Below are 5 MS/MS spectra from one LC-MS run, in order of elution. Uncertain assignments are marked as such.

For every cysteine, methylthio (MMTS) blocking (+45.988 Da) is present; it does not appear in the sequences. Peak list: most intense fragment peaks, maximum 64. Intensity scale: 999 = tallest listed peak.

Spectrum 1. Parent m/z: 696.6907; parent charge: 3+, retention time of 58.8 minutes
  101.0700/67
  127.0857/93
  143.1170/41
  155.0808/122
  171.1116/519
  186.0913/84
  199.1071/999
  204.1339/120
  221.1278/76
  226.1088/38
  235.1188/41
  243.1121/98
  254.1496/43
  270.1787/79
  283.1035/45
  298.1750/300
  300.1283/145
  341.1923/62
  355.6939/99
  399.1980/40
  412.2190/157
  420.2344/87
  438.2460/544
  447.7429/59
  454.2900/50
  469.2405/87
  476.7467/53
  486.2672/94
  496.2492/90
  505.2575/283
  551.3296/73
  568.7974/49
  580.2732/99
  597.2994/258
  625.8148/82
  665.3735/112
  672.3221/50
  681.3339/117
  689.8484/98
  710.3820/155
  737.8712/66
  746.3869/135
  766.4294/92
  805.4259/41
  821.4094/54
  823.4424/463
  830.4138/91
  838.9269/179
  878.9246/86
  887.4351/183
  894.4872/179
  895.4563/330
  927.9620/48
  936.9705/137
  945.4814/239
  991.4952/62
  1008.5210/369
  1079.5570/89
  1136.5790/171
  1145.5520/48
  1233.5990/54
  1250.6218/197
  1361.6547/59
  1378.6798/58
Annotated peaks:
Q immonium	101.0700
a2	171.1116
b2	199.1071
y2	204.1339
PH internal	235.1188
a3	270.1787
b3	298.1750
NGQ internal	300.1283
y3	341.1923
VNGQ internal	399.1980
b4	412.2190
y4-H2O	420.2344
y4	438.2460
y9^2	447.7429
b5	469.2405
y10-NH3^2	496.2492
y5	551.3296
y12^2	568.7974
b6-NH3	580.2732
b6	597.2994
y13^2	625.8148
y6	665.3735
y14-NH3^2	681.3339
y14^2	689.8484
b7	710.3820
y15-NH3^2	737.8712
y15^2	746.3869
y8-H2O	805.4259
b8-NH3	821.4094
y8	823.4424
y17-NH3^2	830.4138
y17^2	838.9269
y18-NH3^2	887.4351
y19-NH3^2	936.9705
y19^2	945.4814
b10-H2O	991.4952
y10	1008.5210
y11	1079.5570
y12	1136.5790
y13-NH3	1233.5990
y13	1250.6218
y14-NH3	1361.6547
y14	1378.6798
Potential peptides:
#1 [+26.0157]-TAVNGQLQNGANAGTNLPHGK [likely]

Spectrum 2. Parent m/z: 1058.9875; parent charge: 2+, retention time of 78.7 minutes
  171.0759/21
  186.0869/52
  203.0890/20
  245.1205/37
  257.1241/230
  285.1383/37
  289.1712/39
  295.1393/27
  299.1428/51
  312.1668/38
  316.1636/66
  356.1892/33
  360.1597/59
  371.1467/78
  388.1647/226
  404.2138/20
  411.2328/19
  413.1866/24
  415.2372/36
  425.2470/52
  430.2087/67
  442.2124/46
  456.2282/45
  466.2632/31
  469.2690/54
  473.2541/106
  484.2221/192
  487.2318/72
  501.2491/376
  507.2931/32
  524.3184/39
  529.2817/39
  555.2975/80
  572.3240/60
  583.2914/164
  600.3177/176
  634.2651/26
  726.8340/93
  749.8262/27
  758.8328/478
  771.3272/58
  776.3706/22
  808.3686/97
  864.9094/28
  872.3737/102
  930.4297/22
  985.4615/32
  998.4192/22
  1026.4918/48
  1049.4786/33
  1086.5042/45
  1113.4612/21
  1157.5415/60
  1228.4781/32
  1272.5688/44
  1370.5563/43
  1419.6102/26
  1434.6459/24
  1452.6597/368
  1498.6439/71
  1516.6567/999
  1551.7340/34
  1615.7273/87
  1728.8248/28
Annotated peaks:
b2	186.0869
b3	257.1241
b4	388.1647
y4	404.2138
AMLV internal	415.2372
NAML internal	430.2087
a5	473.2541
b5-NH3	484.2221
b5	501.2491
a6	572.3240
b6-NH3	583.2914
b6	600.3177
y6	634.2651
y14-CH4SO^2	726.8340
y14-H2O^2	749.8262
y14^2	758.8328
y7	771.3272
y15-CH4SO^2	776.3706
y15^2	808.3686
y16^2	864.9094
y8	872.3737
y17^2	930.4297
y9	985.4615
p-CH4SO^2	1026.4918
p-H2O^2	1049.4786
y10	1086.5042
y11	1157.5415
y12	1272.5688
y13	1419.6102
y14-CH4SO	1452.6597
y14-H2O	1498.6439
y14	1516.6567
y15-CH4SO	1551.7340
y15	1615.7273
y16	1728.8248
Potential peptides:
#1 ANAMLVPM[+15.9949]DATITHDDDAAK with an M+1 precursor [very likely]
Formula: C87H142N24O33S2; Calculated monoisotopic mass: 2114.9613 Da; Intensity explained: 79%; Taxon: Heligmosomoides polygyrus; Order taken from the database: A1-N2, D17-K20

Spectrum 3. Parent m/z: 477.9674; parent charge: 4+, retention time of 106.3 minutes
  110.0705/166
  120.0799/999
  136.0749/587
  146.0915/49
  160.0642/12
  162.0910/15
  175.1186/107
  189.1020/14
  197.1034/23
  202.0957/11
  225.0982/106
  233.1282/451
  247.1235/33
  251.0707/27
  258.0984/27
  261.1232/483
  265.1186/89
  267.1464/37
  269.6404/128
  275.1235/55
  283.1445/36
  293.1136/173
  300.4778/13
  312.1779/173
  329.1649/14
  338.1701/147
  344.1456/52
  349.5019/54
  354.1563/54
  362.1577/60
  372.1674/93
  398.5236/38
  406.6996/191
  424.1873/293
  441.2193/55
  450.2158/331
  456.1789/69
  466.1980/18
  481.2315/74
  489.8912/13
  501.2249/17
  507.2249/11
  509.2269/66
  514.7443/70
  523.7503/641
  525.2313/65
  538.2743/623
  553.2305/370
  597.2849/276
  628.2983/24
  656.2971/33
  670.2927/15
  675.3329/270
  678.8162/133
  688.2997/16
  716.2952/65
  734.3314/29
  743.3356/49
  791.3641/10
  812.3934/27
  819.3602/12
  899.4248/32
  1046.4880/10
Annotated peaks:
H immonium	110.0705
F immonium	120.0799
Y immonium	136.0749
y1	175.1186
SH-CO internal	197.1034
SH internal	225.0982
a2	233.1282
b2	261.1232
YE-CO internal	265.1186
y4^2	269.6404
HH internal	275.1235
YE internal	293.1136
y7^3	300.4778
y2	312.1779
y5-H2O^2	329.1649
y5^2	338.1701
SHH-H2O internal	344.1456
y8^3	349.5019
FSH-H2O internal	354.1563
SHH internal	362.1577
FSH internal	372.1674
y9^3	398.5236
y6^2	406.6996
b3	424.1873
y3	441.2193
y7^2	450.2158
YEY internal	456.1789
HHPE internal	501.2249
FSHH internal	509.2269
y8-H2O^2	514.7443
y8^2	523.7503
a4	525.2313
y4	538.2743
b4	553.2305
y9^2	597.2849
y5	675.3329
y10^2	678.8162
a5	688.2997
b5	716.2952
y11-H2O^2	734.3314
y11^2	743.3356
y6	812.3934
y7	899.4248
y8	1046.4880
Potential peptides:
#1 [+26.0157]-SFYEYFFSHHPEHR [very likely]
Calculated monoisotopic mass: 1907.8380 Da; Intensity explained: 94%; Taxon: Heligmosomoides polygyrus; Order taken from the database: S1-F2

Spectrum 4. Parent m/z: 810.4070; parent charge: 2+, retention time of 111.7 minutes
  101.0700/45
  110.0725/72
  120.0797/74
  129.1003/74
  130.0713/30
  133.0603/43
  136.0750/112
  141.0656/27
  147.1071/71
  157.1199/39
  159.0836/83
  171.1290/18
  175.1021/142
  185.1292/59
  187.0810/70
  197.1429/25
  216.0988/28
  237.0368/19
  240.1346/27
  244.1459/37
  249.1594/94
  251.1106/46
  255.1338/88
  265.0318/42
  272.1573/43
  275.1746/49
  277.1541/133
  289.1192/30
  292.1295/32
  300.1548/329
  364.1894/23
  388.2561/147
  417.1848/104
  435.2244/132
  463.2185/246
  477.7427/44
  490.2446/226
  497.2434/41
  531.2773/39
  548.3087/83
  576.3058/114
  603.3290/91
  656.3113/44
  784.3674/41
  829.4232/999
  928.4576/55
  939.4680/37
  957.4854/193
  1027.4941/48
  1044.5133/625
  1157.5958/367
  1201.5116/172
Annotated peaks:
Q immonium	101.0700
Y immonium	136.0750
AL internal	185.1292
SQ internal	216.0988
LY-CO internal	249.1594
a3	272.1573
LY internal	277.1541
b3	300.1548
YLS internal	364.1894
a4	435.2244
b4	463.2185
y4	490.2446
a5	548.3087
b5	576.3058
y5	603.3290
y7	829.4232
y8-H2O	939.4680
y8	957.4854
y9-NH3	1027.4941
y9	1044.5133
y10	1157.5958
Potential peptides:
#1 N[+0.9840]ALYLSQPELPMSR [near certain]
Formula: C71H114N18O23S; Calculated monoisotopic mass: 1618.8025 Da; Intensity explained: 69%; Taxon: Heligmosomoides polygyrus; Order taken from the database: N1-L3, P8-E9, P11-R14

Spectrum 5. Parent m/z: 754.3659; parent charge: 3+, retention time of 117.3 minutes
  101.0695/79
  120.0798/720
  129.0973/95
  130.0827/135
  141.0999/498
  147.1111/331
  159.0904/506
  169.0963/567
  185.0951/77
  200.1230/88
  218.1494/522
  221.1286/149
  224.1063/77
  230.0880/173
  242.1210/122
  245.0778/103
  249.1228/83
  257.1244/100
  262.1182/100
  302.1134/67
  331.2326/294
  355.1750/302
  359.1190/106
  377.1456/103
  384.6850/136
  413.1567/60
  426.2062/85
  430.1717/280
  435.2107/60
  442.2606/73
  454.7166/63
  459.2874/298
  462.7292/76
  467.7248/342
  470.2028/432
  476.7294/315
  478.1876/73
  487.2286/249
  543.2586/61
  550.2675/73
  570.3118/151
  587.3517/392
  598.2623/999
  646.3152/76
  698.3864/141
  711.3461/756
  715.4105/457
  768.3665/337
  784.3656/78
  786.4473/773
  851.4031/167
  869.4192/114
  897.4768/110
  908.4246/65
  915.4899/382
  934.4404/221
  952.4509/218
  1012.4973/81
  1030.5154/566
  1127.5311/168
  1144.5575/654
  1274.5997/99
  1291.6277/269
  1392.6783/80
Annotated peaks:
Q immonium	101.0695
F immonium	120.0798
a2	141.0999
y1	147.1111
W immonium	159.0904
b2	169.0963
y2	218.1494
TF-CO internal	221.1286
DE internal	245.0778
TF internal	249.1228
QQ internal	257.1244
FN internal	262.1182
WD internal	302.1134
y3	331.2326
b3	355.1750
NDE internal	359.1190
FND internal	377.1456
WDQ internal	430.1717
y4-NH3	442.2606
y4	459.2874
b4	470.2028
WDQL internal	543.2586
y5	587.3517
b5	598.2623
y11^2	646.3152
y6-NH3	698.3864
b6	711.3461
y6	715.4105
b7	768.3665
y7	786.4473
b8-H2O	851.4031
b8	869.4192
y8-H2O	897.4768
y8	915.4899
b9-H2O	952.4509
y9-H2O	1012.4973
y9	1030.5154
y10-NH3	1127.5311
y10	1144.5575
y11-NH3	1274.5997
y11	1291.6277
y12	1392.6783
Potential peptides:
#1 [+26.0157]-AAWDQLGTTFNDEAQQQLAK [very likely]
Calculated monoisotopic mass: 2260.0760 Da; Intensity explained: 82%; Order taken from the database: A1-A2

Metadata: Sample origin: Heligmosomoides polygyrus bakeri. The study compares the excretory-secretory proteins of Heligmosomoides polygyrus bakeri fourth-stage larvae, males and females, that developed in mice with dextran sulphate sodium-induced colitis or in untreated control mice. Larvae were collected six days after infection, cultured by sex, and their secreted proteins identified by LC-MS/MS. The sample: material: excretory-secretory products; time: L4 stage (6 days post infection). Cleavage enzyme: trypsin. The instrument used was LTQ Orbitrap Elite.